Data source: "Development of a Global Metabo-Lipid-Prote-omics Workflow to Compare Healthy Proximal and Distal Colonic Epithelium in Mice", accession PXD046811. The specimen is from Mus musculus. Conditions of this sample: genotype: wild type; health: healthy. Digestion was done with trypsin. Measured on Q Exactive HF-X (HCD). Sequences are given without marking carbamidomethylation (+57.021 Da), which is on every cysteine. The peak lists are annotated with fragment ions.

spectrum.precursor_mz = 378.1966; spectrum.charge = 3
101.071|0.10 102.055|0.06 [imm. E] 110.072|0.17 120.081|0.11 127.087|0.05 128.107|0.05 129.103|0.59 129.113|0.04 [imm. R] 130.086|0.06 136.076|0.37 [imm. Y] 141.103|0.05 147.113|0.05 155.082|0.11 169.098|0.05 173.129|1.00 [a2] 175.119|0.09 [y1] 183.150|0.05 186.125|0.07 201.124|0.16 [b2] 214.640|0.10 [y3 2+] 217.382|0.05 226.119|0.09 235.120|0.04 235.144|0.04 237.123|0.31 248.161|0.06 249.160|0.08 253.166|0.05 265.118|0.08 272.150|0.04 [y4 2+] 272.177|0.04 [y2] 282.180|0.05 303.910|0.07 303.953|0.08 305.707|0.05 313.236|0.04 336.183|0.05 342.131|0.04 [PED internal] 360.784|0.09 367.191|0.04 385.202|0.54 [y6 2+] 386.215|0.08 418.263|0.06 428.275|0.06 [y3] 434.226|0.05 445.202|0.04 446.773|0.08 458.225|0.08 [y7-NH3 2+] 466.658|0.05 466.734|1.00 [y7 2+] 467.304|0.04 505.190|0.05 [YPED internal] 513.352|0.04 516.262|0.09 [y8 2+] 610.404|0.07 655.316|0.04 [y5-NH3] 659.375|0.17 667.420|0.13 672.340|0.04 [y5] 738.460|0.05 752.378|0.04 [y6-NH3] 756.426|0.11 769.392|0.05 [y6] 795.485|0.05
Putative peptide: TVYPEDRPR - very high, 99%
Modified residues: none | Formula: C49H77N15O16 | Theoretical neutral mass: 1131.5673 Da | Explained intensity: 51% | Cleavages seen: 8 of 8 | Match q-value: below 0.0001 | Species: Mus musculus | Measured neutral mass: 1131.568 Da